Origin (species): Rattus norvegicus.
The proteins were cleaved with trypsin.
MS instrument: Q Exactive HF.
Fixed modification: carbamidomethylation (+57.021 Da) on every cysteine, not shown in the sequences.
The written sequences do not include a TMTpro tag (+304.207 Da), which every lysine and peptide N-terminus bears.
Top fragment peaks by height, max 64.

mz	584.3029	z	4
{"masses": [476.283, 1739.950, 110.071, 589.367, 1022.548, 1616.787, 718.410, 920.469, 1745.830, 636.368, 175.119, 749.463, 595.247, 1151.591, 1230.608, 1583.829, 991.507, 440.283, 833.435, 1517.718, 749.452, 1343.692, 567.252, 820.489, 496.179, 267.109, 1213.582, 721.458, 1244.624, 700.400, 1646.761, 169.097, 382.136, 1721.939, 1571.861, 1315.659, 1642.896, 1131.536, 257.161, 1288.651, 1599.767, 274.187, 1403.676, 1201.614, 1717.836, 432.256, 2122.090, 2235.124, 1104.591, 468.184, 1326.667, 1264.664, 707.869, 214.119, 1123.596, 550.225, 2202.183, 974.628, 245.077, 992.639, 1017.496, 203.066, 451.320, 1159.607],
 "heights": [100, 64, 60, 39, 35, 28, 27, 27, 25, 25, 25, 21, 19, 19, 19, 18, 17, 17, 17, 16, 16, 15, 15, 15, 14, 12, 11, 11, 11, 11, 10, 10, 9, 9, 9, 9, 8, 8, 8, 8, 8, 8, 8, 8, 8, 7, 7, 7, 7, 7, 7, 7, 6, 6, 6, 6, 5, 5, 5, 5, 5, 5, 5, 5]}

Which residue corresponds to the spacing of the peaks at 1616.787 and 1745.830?
gap=129.043; residue=glutamate (E); residue mass=129.043

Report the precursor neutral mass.
The calculation (m/z − 1.00728) × 4 returns 2333.182 Da.

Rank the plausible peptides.
VNDEHPAYLASDEITTVR
Chance of being right: 99%

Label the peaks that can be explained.
y1 at 175.119 | y2 at 274.187 | y4 at 476.283 | y5 at 589.367 | y6 at 718.410 | y7 at 833.435 | y8 at 920.469 | y9 at 991.507 | y10 at 1104.591 | b8 at 1230.608 | b9 at 1343.692 | b10++ at 707.869 | b12 at 1616.787 | b13 at 1745.830 | y2-NH3 at 257.161 | y6-H2O at 700.400 | b8-NH3 at 1213.582 | b9-NH3 at 1326.667 | b12-NH3 at 1599.767 | a13 at 1717.836 | internal-PA at 169.097 | internal-SD at 203.066 | internal-DE at 245.077 | internal-EH at 267.109 | internal-DEH at 382.136 | internal-NDEH at 496.179 | H immonium at 110.071